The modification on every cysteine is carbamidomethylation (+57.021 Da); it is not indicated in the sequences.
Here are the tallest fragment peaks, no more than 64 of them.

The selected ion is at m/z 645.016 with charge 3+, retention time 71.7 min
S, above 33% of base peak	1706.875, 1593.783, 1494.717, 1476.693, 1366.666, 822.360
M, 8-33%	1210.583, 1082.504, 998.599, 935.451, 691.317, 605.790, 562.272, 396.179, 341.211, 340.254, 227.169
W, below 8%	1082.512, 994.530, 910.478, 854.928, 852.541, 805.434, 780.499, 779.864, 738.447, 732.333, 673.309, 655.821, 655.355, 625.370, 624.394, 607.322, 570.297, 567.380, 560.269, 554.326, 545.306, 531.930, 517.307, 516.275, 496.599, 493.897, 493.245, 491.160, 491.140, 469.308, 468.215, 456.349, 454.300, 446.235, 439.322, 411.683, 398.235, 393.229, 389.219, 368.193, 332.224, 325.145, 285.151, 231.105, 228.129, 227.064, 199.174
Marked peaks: 332.224 -> y3+; 562.272 -> y5+; 691.317 -> y6+; 822.360 -> y7+; 411.683 -> y7++; 935.451 -> y8+; 1082.512 -> y9+; 1210.583 -> y11+; 605.790 -> y11++; 1366.666 -> y13+; 1494.717 -> y14+; 1593.783 -> y15+; 531.930 -> y15+++; 1706.875 -> y16+; 910.478 -> y17++; 607.322 -> y17+++; 227.169 -> b2+; 340.254 -> b3+; 439.322 -> b4+; 567.380 -> b5+; 624.394 -> b6+; 780.499 -> b8+; 998.599 -> b10+; 673.309 -> y6-H2O+; 1476.693 -> y14-H2O+; 398.235 -> internal LVQG; 454.300 -> internal ILVQ; 491.140 -> internal MEDD
Call: LILVQGVGAFIMEDDKGK (almost certain, 99%)
Modified residues: none; Elemental formula: C87H145N21O26S; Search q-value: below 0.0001; Measured neutral mass: 1932.026 Da

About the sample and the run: The protease here was trypsin.